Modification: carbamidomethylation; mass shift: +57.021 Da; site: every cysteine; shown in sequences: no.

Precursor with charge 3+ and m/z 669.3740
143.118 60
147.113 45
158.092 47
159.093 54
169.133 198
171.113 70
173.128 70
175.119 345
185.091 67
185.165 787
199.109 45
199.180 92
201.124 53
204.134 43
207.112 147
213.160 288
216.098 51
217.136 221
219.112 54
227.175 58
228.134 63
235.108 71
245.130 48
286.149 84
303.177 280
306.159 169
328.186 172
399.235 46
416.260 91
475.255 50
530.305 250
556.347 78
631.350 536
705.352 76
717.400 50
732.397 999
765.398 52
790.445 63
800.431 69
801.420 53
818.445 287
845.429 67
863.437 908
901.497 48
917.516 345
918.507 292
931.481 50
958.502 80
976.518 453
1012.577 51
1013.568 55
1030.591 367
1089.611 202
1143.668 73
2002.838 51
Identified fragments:
175.119,y1+ +R
303.177,y3+ +GA
416.260,y4+ +L
530.305,y5+ +N
631.350,y6+ +T
732.397,y7+ +T
863.437,y8+ +M
976.518,y9+ +I
1089.611,y10+ +I
213.160,b2+ +IV
328.186,b3+ +D
475.255,b4+ +F
717.400,b6+ +KN
818.445,b7+ +T
917.516,b8+ +V
1030.591,b9+ +I
1143.668,b10+ +I
158.092,y1-NH3+
286.149,y3-NH3+
399.235,y4-NH3+
845.429,y8-H2O+
958.502,y9-H2O+
800.431,b7-H2O+
801.420,b7-NH3+
1012.577,b9-H2O+
1013.568,b9-NH3+
185.165,a2+
790.445,a7+
143.118,LG-CO internal
171.113,LG internal
173.128,TV-CO internal
199.180,II-CO internal
201.124,TV internal
216.098,NT internal
217.136,IM-CO internal
227.175,II internal
228.134,NL internal
245.130,IM internal
Candidate: IVDFKNTVIIMTTNLGAR, probability 0.55; else VIDFKNTVIIMTTNLGAR, probability 0.45
The fragments do not clearly separate these candidates.
Observed mass: 2005.100 Da

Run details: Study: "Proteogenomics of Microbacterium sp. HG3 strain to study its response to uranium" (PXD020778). Organism: Microbacterium sp. The peptides result from digestion with trypsin. The measurements were made on Q Exactive HF.